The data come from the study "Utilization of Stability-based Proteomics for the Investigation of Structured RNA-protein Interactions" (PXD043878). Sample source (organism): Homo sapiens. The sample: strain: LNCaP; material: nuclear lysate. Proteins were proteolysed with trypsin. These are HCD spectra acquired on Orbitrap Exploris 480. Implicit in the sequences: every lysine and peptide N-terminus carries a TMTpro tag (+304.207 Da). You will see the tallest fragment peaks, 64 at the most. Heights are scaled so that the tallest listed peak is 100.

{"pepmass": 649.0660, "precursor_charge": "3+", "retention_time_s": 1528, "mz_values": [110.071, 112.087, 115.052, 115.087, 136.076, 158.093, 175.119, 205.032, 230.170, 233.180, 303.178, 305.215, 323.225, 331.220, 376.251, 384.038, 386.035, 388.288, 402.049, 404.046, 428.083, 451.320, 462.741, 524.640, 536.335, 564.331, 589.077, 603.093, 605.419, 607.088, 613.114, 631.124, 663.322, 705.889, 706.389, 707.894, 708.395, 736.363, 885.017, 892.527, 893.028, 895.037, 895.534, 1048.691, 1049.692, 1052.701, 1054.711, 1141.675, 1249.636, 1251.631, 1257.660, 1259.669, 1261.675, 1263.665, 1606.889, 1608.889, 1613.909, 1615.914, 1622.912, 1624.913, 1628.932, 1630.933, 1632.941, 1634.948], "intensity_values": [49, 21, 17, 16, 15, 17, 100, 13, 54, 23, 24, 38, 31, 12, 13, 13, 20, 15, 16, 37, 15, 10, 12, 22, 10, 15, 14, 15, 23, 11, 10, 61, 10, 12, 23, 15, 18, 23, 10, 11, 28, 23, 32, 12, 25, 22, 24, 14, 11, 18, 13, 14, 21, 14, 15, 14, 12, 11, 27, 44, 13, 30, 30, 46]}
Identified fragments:
175.12	y1
605.42	y5++
376.25	b1
736.36	b4
158.09	y1-NH3
112.09	R-NH3 immonium
305.22	tag ion
Possible sequences: {"ANMDGLKKR": 0.90}
Theoretical neutral mass: 1944.1760 Da
Precursor error: +0.1 ppm
Explained intensity: 17%
Backbone bonds with an ion: 3 of 8
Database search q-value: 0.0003
Neutral mass: 1944.176 Da
Residues whose order the peaks leave open: N2-D4, G5-K8